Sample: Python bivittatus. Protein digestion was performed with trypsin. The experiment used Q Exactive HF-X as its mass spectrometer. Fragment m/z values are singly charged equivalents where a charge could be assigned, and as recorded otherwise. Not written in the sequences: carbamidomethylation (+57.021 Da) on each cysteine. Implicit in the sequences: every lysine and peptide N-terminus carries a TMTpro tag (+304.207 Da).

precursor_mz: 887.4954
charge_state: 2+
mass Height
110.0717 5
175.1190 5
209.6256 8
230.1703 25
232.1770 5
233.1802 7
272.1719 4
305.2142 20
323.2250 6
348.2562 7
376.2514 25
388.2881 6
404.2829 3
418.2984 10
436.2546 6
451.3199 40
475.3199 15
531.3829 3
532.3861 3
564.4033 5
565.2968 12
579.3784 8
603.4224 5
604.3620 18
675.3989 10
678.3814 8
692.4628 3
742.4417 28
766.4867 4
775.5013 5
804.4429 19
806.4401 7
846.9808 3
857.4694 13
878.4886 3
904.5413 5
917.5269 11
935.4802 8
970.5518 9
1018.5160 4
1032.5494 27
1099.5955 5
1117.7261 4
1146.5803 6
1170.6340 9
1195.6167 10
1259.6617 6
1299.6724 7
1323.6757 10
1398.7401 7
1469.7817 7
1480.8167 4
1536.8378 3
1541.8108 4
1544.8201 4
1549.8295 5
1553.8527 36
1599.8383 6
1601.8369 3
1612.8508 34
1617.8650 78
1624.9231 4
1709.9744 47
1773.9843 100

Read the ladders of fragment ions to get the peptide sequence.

The precursor at m/z 887.4954, charge 2+, has a neutral mass of 1772.976 Da.

Reading the y ions from the C-terminus, with water plus a proton (19.018) as the start:
y1 451.3199: +432.3021 = K(+304.21)
y2 579.3784: +128.0585 = Q
y3 742.4417: +163.0633 = Y
y4 857.4694: +115.0277 = D
y5 970.5518: +113.0824 = L/I
y6 1099.5955: +129.0437 = E
y7 1170.6340: +71.0385 = A
y8 1299.6724: +129.0384 = E
y9 1398.7401: +99.0677 = V
From the final y ion to the full peptide (MH+): 375.24 = A with the terminal +304.21

The b series goes from the N-terminus, and its starting value is a proton (1.007):
b1 376.2514: +375.2441 = A with the terminal +304.21
b2 475.3199: +99.0685 = V
b3 604.3620: +129.0421 = E
b4 675.3989: +71.0369 = A
b5 804.4429: +129.0440 = E
b6 917.5269: +113.0840 = L/I
b7 1032.5494: +115.0225 = D
b8 1195.6167: +163.0673 = Y
b9 1323.6757: +128.0590 = Q
Spacing between the final b ion and MH+ minus water: 432.30 = K(+304.21)

The peptide AVEAELDYQK is the match, with a theoretical mass of 1772.981 Da. The steps do not tell L from I, so the letters chosen there are not shown by the ladders.

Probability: 99%
Peak assignments: 1773.9843 -> p; 451.3199 -> y1; 742.4417 -> y3; 1032.5494 -> b7; 376.2514 -> b1; 305.2142 -> whole tag; 804.4429 -> b5; 604.3620 -> b3; 475.3199 -> b2; 857.4694 -> y4; 917.5269 -> b6; 675.3989 -> b4; 1323.6757 -> b9; 1195.6167 -> b8; 970.5518 -> y5; 1170.6340 -> y7; 579.3784 -> y2; 1398.7401 -> y9; 1299.6724 -> y8; 348.2562 -> a1; 1099.5955 -> y6; 878.4886 -> p-18(2+)